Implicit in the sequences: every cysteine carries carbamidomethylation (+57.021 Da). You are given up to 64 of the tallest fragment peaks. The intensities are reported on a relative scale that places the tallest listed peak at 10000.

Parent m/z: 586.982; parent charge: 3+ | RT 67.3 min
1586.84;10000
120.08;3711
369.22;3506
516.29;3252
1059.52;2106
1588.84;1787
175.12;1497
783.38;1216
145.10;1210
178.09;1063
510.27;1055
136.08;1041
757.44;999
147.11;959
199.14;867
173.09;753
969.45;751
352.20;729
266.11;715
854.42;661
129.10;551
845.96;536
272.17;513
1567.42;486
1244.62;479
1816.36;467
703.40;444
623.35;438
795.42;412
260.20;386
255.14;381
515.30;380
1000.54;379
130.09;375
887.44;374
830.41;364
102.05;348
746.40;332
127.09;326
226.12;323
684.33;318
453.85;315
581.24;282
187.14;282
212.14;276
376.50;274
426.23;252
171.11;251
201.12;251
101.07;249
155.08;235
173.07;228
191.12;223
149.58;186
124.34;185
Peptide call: ATSVRPQFDGLAFPPR
Confidence: confident, 99%
Alternative assignments: -
Modified residues: none
Monoisotopic mass: 1757.9213 Da
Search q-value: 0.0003
Identified fragments:
  101.07 Imm-Q
  120.08 Imm-F
  145.10 a2
  155.08 b2-H2O
  171.11 int GL
  173.09 b2
  175.12 y1
  226.12 int PQ
  255.14 y2-NH3
  272.17 y2
  352.20 y3-NH3
  369.22 y3
  510.27 y9++
  515.30 b5
  516.29 y4
  757.44 y7
  1059.52 b10
  1244.62 y11
  1586.84 y14

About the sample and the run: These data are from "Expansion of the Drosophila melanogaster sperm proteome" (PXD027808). Sampled organism(s): Drosophila melanogaster. Proteomic analysis of sperm isolated from seminal vesicles of Drosophila melanogaster males to expand the sperm proteome. Sperm came from 7-day-old virgin and mated males, about 300 males pooled per replicate, with two biological replicates per condition planned. Conditions of this sample: strain: w1118; material: sperm from seminal vesicles; time: 7 days old; medium: cornmeal medium. Digestion: trypsin. Instrument used: Q Exactive.